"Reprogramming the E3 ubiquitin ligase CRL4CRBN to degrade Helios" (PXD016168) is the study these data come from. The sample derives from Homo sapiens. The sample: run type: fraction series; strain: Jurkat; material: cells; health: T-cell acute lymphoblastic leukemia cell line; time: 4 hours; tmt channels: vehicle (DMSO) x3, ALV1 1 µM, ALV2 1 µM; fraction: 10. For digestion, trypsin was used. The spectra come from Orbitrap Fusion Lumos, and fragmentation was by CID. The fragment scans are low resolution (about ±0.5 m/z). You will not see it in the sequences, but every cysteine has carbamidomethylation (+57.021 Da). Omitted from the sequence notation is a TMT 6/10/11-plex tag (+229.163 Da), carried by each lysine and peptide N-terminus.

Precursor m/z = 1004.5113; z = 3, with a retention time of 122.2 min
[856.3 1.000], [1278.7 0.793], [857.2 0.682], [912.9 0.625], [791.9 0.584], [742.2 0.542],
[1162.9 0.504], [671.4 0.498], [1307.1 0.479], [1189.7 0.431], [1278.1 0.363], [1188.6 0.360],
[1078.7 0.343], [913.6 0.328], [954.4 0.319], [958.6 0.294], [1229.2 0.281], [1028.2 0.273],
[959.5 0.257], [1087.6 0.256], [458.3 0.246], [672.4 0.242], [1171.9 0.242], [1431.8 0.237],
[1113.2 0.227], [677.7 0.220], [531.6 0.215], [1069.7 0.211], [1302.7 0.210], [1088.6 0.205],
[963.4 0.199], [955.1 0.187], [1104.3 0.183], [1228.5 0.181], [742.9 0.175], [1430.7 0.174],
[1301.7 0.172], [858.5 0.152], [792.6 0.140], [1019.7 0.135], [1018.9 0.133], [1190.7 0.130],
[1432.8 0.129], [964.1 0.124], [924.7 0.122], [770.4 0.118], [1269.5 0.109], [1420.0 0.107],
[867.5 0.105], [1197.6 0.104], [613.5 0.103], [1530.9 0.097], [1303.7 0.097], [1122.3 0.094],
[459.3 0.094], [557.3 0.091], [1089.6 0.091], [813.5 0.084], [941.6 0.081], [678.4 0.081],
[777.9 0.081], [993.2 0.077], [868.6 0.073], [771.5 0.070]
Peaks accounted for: 458.3 y4; 459.3 y4 13C; 531.6 b9^2; 557.3 y5; 671.4 y6 or b5; 742.2 b12^2; 770.4 y7; 771.5 y7 13C; 791.9 b13^2; 856.3 b14^2; 867.5 b7; 868.6 b7 13C; 912.9 b15^2; 924.7 b8; 958.6 y9; 1087.6 y10; 1088.6 y10 13C; 1188.6 y11; 1228.5 b21^2; 1278.1 b22^2; 1301.7 y12; 1430.7 y13
Proposed peptides:
1) AAGLEPVGHYEEVELTETSVNVGPER [99%]
Modifications: only the fixed ones | Theoretical neutral mass: 3010.5086 Da | Share of listed intensity explained: 41% | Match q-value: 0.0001 | Protein match: Ribosomal protein S6 kinase beta-2 (RPS6KB2, Q9UBS0) | Location: 36-61 | Species: Homo sapiens | Order not fixed by the main ion series: A1-V7, Y10-E12, T18-S19, V20-N21, G23-R26